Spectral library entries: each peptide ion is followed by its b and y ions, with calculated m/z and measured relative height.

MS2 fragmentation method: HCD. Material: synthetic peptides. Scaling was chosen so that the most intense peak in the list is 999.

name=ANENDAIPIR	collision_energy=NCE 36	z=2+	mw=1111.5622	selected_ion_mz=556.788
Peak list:
385.256 (999) (y(3))
175.119 (852) (y(1))
798.447 (392) (y(7))
569.377 (371) (y(5))
684.404 (268) (y(6))
498.340 (228) (y(4))
927.489 (227) (y(8))
186.087 (216) (b(2))
288.203 (51) (y(2))

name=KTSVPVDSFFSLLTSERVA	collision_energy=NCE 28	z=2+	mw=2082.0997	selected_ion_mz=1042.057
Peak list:
416.250 (999) (b(4))
727.398 (361) (b(7))
834.436 (350) (y(15)++)
975.547 (183) (y(9))
662.347 (170) (y(6))
1356.716 (167) (y(12))
230.150 (141) (b(2))
1122.615 (136) (y(10))
561.299 (125) (y(5))
775.431 (122) (y(7))
997.533 (114) (b(18)++)
947.999 (103) (b(17)++)
513.303 (97) (b(5))
345.224 (94) (y(3))
612.372 (80) (b(6))
978.010 (75) (y(18)++)
1667.864 (71) (y(15))
888.515 (65) (y(8))
1269.684 (60) (y(11))
883.970 (57) (y(16)++)
317.182 (54) (b(3))
1108.567 (50) (b(10))
961.499 (46) (b(9))
474.267 (45) (y(4))
1471.743 (43) (y(13))
1308.683 (42) (b(12))
814.430 (35) (b(8))
1195.599 (29) (b(11))

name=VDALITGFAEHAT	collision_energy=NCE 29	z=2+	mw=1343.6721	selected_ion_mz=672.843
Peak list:
286.140 (999) (b(3))
215.103 (401) (b(2))
399.224 (373) (b(4))
833.379 (297) (y(8))
328.162 (227) (y(3))
732.331 (160) (y(7))
946.463 (121) (y(9))
528.241 (79) (y(5))
457.204 (62) (y(4))
512.308 (58) (b(5))
675.310 (38) (y(6))
1059.547 (13) (y(10))
120.066 (11) (y(1))
1130.584 (11) (y(11))
613.356 (9) (b(6))
191.103 (8) (y(2))
670.377 (4) (b(7))
473.735 (3) (y(9)++)
1245.611 (3) (y(12))

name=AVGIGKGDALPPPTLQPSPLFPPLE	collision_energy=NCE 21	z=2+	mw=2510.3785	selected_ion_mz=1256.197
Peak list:
455.250 (999) (y(4))
882.504 (585) (b(10))
1629.889 (261) (y(15))
996.540 (89) (y(9))
602.318 (74) (y(5))
1029.075 (69) (b(21)++)
1515.853 (61) (b(16))
812.455 (59) (y(7))
1182.670 (44) (b(24)++)
979.557 (44) (b(11))
1124.599 (42) (y(10))
1387.794 (37) (b(15))
1077.602 (24) (b(22)++)
1699.938 (22) (b(18))
1532.836 (22) (y(14))
769.420 (19) (b(9))
1171.144 (18) (y(23)++)
1910.075 (18) (b(20))
698.383 (14) (b(8))
1086.091 (13) (y(21)++)
1274.710 (9) (b(14))
526.335 (9) (b(6))
358.197 (8) (y(3))
1237.683 (8) (y(11))
1076.610 (7) (b(12))
1742.973 (6) (y(16))
955.541 (6) (b(20)++)
1435.783 (5) (y(13))
341.218 (5) (b(4))
1173.663 (4) (b(13))
899.487 (4) (y(8))
1142.633 (4) (y(22)++)
1814.010 (4) (y(17))
1612.906 (4) (b(17))
583.356 (3) (b(7))
228.134 (2) (b(3))
1338.730 (2) (y(12))
1126.128 (2) (b(23)++)
398.240 (2) (b(5))
1057.580 (2) (y(20)++)
850.473 (2) (b(18)++)
758.430 (2) (b(16)++)
694.401 (2) (b(15)++)
171.113 (1) (b(2))

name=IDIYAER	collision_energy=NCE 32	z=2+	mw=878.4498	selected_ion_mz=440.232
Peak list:
766.373 (999) (y(6))
651.346 (918) (y(5))
538.262 (850) (y(4))
229.118 (344) (b(2))
375.199 (322) (y(3))
175.119 (263) (y(1))
304.162 (46) (y(2))
342.202 (23) (b(3))
269.635 (4) (y(4)++)

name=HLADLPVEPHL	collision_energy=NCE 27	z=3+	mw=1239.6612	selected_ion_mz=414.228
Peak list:
437.214 (999) (b(4))
132.102 (963) (y(1))
550.298 (628) (b(5))
366.214 (606) (y(3))
346.192 (525) (y(6)++)
269.161 (367) (y(2))
251.150 (252) (b(2))
594.325 (225) (y(5))
691.377 (195) (y(6))

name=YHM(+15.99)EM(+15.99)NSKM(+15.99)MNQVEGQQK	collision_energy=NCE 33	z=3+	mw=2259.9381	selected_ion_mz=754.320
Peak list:
301.130 (999) (b(2))
589.294 (302) (y(5))
460.251 (279) (y(4))
688.362 (214) (y(6))
712.337 (154) (y(12)++)
275.171 (140) (y(2))
448.165 (136) (b(3))
930.464 (134) (y(8))
980.915 (133) (y(16)++)
147.113 (118) (y(1))
1208.540 (116) (y(10))
907.398 (67) (y(15)++)
842.876 (55) (y(14)++)
838.286 (52) (b(6))
723.269 (51) (b(11)++)
1061.504 (40) (y(9))
577.208 (36) (b(4))

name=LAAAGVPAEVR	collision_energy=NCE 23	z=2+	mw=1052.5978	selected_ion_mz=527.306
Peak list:
571.320 (999) (y(5))
727.410 (381) (y(7))
483.293 (299) (b(6))
185.128 (271) (b(2))
256.166 (250) (b(3))
869.484 (237) (y(9))
798.447 (176) (y(8))
327.203 (147) (b(4))
435.246 (83) (y(9)++)
384.224 (82) (b(5))
670.388 (74) (y(6))
940.521 (36) (y(10))
274.187 (27) (y(2))
470.764 (23) (y(10)++)
286.164 (20) (y(5)++)
399.727 (9) (y(8)++)
175.119 (9) (y(1))
474.267 (8) (y(4))
403.230 (4) (y(3))
780.425 (4) (b(9))
335.698 (4) (y(6)++)
580.345 (3) (b(7))
364.208 (2) (y(7)++)
879.493 (2) (b(10))

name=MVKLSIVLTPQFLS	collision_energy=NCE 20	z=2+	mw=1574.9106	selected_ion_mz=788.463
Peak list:
591.314 (999) (y(5))
985.611 (628) (b(9))
692.361 (619) (y(6))
884.564 (512) (b(8))
679.399 (421) (b(12)++)
771.480 (334) (b(7))
735.941 (309) (b(13)++)
672.411 (280) (b(6))
805.445 (203) (y(7))
904.514 (180) (y(8))
219.134 (107) (y(2))
1210.723 (102) (b(11))
1357.791 (100) (b(12))
673.408 (85) (y(12)++)
559.327 (78) (b(5))
605.865 (66) (b(11)++)
366.202 (62) (y(3))
472.295 (49) (b(4))
359.211 (48) (b(3))
231.116 (39) (b(2))
1217.714 (36) (y(11))
1345.809 (31) (y(12))
1017.598 (22) (y(9))
494.261 (19) (y(4))
1104.630 (16) (y(10))
493.309 (5) (b(9)++)

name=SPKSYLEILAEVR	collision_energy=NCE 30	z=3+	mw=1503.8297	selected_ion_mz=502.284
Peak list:
474.267 (999) (y(4))
587.351 (861) (y(5))
805.409 (732) (b(7))
918.493 (325) (b(8))
274.187 (277) (y(2))
700.435 (234) (y(6))
403.230 (225) (y(3))
676.366 (208) (b(6))
563.282 (116) (b(5))
294.179 (86) (y(5)++)
829.478 (81) (y(7))
175.119 (76) (y(1))
459.750 (27) (b(8)++)
350.721 (25) (y(6)++)
313.187 (19) (b(3))
338.687 (19) (b(6)++)
157.097 (19) (b(3)++)
237.637 (15) (y(4)++)
400.219 (8) (b(4))
185.092 (6) (b(2))
1031.577 (5) (b(9))
516.292 (5) (b(9)++)